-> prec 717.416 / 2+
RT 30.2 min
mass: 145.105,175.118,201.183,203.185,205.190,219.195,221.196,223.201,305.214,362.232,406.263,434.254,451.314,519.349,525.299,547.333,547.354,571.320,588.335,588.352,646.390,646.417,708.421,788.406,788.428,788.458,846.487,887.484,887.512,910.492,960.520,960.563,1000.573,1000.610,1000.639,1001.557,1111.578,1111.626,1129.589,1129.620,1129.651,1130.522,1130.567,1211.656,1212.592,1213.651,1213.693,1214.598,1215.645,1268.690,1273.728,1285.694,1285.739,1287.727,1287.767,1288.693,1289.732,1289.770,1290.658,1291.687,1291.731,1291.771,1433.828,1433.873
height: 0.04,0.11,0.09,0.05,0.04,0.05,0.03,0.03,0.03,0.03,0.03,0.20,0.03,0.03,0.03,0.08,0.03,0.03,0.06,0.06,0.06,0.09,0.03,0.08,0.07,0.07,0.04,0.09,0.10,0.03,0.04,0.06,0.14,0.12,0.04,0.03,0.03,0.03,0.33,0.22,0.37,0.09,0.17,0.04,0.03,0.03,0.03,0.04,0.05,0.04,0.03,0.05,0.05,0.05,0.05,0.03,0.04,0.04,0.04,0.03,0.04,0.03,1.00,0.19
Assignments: 175.118 = y1, 588.352 = y5, 788.428 = y7, 887.484 = y8, 1000.573 = y9, 434.254 = b1, 547.333 = b2, 646.417 = b3, 846.487 = b5, 960.520 = b6, 571.320 = y5-17, 406.263 = a1, 519.349 = a2, 708.421 = precursor-18^2, 1433.828 = precursor, 305.214 = tag ion
Sequence: [+304.2054]-ELVAENLSVR 99%
PTMs: an iTRAQ 8-plex tag on the N-terminus; Intensity explained: 39%; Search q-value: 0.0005; Source protein: Thyroid hormone receptor interactor 10 (TRIP10, A0ABI8ASS8); Residues the ladder does not order: A4-E5, L7-V9

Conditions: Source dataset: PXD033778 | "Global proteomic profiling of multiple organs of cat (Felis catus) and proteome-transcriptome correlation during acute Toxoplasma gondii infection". Origin (species): Felis catus. Sample details: time: 7 days post-infection. Enzymatic digestion was performed using trypsin. The spectra were recorded on TripleTOF 5600.